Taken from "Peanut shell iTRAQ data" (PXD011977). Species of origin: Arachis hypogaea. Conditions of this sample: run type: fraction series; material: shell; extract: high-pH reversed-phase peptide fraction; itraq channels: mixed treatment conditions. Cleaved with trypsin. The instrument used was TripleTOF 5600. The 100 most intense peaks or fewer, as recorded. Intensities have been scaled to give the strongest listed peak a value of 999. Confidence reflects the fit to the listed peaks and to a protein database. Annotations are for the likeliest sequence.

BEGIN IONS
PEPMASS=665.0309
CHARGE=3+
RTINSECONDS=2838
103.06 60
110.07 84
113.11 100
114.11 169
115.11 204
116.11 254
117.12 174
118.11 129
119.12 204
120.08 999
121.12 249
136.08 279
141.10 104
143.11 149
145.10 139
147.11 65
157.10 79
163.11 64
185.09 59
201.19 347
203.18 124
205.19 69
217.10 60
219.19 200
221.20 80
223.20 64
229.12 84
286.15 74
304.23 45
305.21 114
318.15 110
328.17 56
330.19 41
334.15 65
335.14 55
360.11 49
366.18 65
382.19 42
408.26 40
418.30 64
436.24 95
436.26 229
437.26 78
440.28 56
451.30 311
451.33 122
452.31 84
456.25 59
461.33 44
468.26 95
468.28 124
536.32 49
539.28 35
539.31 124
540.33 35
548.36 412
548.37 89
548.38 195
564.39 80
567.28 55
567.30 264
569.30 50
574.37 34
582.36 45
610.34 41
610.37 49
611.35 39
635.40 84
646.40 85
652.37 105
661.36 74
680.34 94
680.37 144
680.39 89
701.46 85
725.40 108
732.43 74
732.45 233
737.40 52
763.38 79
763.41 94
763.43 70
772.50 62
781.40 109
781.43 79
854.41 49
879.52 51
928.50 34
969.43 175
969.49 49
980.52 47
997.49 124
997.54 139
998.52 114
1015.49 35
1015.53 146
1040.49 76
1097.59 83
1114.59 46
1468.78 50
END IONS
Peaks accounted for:
y1	451.33
y2	548.37
y3	635.40
y4	732.45
y5	879.52
b1	436.26
b2	567.30
b3	680.39
b4	781.43
b5	928.50
b6	1015.53
b7	1114.59
b4-H2O	763.41
b6-H2O	997.54
a1	408.26
a2	539.31
a3	652.37
reporter ion	113.11
reporter ion	114.11
reporter ion	115.11
reporter ion	116.11
reporter ion	117.12
reporter ion	118.11
reporter ion	119.12
First choice: [+304.2054]-MMLTFSVFPSPK[+304.2054] - 0.99
Calculated monoisotopic mass: 1992.1038 Da
Precursor error: -16.5 ppm
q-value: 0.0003
Precursor neutral mass: 1992.071 Da
Looks chimeric with: [+304.2054]-YAADEDAFFADYAEAHLK[+304.2054] (4+), giving y3 701.46, y4 772.50, b7 1040.49, y10 1468.78